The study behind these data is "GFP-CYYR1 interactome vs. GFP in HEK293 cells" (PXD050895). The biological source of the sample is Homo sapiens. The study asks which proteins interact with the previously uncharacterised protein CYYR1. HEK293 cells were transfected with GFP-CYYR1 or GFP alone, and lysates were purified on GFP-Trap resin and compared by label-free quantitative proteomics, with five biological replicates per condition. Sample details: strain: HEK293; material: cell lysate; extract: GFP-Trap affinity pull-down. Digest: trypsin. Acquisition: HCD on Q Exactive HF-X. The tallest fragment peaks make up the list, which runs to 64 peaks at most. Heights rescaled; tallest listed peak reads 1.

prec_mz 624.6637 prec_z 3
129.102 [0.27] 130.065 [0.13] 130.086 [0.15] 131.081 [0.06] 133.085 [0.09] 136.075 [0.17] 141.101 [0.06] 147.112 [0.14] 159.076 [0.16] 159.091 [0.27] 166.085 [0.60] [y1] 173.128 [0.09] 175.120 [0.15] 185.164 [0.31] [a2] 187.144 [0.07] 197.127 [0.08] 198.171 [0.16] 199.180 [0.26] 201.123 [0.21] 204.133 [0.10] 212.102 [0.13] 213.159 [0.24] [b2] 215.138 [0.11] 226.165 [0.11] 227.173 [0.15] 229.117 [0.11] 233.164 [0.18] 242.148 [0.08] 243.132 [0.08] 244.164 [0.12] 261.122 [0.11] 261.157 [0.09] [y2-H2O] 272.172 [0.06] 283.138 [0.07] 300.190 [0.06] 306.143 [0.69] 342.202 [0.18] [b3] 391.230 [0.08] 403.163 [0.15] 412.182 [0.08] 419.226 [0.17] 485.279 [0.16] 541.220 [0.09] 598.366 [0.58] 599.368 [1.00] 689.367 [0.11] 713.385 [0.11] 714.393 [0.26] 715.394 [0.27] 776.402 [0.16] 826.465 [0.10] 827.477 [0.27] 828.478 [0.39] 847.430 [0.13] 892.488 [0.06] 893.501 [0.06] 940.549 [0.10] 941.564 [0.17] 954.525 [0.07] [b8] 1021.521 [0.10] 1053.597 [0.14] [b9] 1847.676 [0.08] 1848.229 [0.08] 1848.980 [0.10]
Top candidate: LVELQNTRVPNAEEIF
ID confidence: 0.90
Other possibilities: none found
Modified residues: none
Elemental formula: C83H134N22O27
Theoretical neutral mass: 1870.9789 Da
Mass error: -5.1 ppm
Source protein: Threonine--tRNA ligase, mitochondrial (TARS2, Q9BW92)
Species: Homo sapiens